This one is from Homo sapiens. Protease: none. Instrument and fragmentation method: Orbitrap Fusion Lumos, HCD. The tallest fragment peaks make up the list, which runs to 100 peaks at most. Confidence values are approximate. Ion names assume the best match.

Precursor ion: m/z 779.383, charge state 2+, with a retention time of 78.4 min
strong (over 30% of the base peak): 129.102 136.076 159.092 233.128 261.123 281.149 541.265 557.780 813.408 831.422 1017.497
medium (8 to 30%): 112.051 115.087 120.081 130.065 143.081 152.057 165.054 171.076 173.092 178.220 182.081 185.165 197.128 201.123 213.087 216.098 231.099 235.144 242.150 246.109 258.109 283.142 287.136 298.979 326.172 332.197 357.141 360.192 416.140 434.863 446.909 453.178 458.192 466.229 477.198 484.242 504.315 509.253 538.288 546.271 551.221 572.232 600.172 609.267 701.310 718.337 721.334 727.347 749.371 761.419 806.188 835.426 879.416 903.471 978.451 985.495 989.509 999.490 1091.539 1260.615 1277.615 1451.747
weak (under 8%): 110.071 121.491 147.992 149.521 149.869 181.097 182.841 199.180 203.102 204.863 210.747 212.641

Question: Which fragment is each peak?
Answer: y1 +Y at 182.081 | y2 +V at 281.149 | y4 +PY at 541.265 | y5 +W at 727.347 | b3 +SGT at 246.109 | b7 at 718.337 | b8 +I at 831.422 | b9 +W at 1017.497 | b9²⁺ at 509.253 | b10²⁺ +P at 557.780 | b11 +Y at 1277.615 | b4-H2O at 357.141 | b5-H2O at 458.192 | b6-H2O at 572.232 | b7-NH3 at 701.310 | b8-H2O at 813.408 | b9-H2O at 999.490 | a9 at 989.509 | int(TE-CO) at 203.102 | int(TE-H2O) at 213.087 | int(TN) at 216.098 | int(TE) at 231.099 | int(PY-CO) at 233.128 | int(PY) at 261.123 | int(PYV) at 360.192 | int(WPYV) at 546.271 | immonium Y at 136.076 | immonium W at 159.092

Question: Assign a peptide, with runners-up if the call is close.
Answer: SGTETNKIWPYVY [near certain]

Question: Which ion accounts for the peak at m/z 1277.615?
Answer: Ion: b11. m/z: 1277.615. Corresponds to the first 11 residues (SGTETNKIWPY), charge 1+.

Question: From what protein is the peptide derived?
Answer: GTP:AMP phosphotransferase AK3, mitochondrial (AK3, Q9UIJ7), residues 197 to 209; the same sequence is also encoded elsewhere (other genes: 1).